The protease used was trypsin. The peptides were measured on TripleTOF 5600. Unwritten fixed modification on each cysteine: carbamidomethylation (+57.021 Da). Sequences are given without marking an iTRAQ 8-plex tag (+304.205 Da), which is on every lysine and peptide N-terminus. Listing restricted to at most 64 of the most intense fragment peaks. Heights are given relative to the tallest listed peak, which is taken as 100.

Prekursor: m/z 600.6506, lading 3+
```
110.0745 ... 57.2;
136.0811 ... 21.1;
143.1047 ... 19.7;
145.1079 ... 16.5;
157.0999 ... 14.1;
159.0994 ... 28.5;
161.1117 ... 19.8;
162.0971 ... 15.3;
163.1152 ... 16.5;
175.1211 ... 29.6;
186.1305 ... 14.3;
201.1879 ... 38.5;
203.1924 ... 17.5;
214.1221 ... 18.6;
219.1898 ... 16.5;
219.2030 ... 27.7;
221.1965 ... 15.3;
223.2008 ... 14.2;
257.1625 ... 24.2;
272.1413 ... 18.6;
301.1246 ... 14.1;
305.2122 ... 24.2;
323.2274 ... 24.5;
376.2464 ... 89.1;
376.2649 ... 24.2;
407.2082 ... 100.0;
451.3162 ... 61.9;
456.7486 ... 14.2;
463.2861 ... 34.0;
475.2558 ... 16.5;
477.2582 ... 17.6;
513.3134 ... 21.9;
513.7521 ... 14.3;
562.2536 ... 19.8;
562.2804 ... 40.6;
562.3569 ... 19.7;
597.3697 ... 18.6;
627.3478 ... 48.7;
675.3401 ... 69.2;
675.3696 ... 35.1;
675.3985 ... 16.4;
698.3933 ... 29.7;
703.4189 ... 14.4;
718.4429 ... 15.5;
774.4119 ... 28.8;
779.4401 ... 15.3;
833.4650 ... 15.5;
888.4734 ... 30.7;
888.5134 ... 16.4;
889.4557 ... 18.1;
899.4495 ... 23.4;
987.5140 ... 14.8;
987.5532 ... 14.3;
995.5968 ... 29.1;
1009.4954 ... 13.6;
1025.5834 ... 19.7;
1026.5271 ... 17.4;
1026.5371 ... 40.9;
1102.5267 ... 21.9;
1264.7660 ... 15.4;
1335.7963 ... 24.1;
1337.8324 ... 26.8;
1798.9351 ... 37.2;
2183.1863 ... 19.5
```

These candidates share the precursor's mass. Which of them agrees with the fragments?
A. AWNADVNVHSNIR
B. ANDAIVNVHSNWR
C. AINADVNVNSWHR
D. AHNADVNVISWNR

Candidate D: AHNADVNVISWNR. Count the b and y ions that match: 2 for A, 4 for B, 3 for C and 14 for D.

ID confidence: near certain, 99%
Ions assigned: 110.0745 = imm(H); 175.1211 = y(1); 257.1625 = b(2)(2+); 272.1413 = y(2)-17; 305.2122 = cleaved tag; 376.2464 = b(1); 407.2082 = b(5)(2+); 456.7486 = b(6)(2+); 513.3134 = b(2); 562.2804 = y(4); 627.3478 = b(3); 675.3696 = y(5); 698.3933 = b(4); 774.4119 = y(6); 888.4734 = y(7); 987.5532 = y(8); 1009.4954 = b(7)-17; 1026.5271 = b(7)